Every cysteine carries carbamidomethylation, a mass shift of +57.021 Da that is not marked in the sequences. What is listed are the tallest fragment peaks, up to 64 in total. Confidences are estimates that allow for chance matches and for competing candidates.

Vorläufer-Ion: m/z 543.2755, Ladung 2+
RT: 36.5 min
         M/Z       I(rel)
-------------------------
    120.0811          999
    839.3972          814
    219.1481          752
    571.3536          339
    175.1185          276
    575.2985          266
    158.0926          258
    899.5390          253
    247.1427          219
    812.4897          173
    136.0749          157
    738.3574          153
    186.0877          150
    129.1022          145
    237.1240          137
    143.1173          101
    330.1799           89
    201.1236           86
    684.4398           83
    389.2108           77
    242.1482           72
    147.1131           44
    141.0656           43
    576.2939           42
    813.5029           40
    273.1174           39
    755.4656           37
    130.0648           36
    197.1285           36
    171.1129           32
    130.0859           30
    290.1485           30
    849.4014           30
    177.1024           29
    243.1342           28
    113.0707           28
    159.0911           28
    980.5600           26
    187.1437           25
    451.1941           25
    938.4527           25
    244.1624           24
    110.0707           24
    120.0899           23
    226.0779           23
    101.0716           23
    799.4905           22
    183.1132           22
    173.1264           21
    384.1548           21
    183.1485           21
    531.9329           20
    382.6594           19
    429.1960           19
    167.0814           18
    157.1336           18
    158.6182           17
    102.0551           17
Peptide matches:
* FVTYWVDR	99%
Modified residues: none; Calculated mass: 1084.5342 Da; Precursor mass error: +2.1 ppm; Protein's organism: Bacillus subtilis; Neutral mass: 1084.536 Da; Stretches of unproven order: F1-V2
Assigned peaks:
ion	m/z
immonium F	120.0811
immonium Y	136.0749
y1-17	158.0926
immonium W	159.0911
int VT-28	173.1264
y1	175.1185
int VT-18	183.1132
int VT	201.1236
a2	219.1481
b2	247.1427
y2-17	273.1174
y2	290.1485
b3-18	330.1799
y3	389.2108
int TYW	451.1941
y4	575.2985
y5	738.3574
y6	839.3972

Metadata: The origin of the sample is Bacillus subtilis. Conditions of this sample: strain: NCIB3610. The enzyme used for digestion was trypsin. MS used: Q Exactive.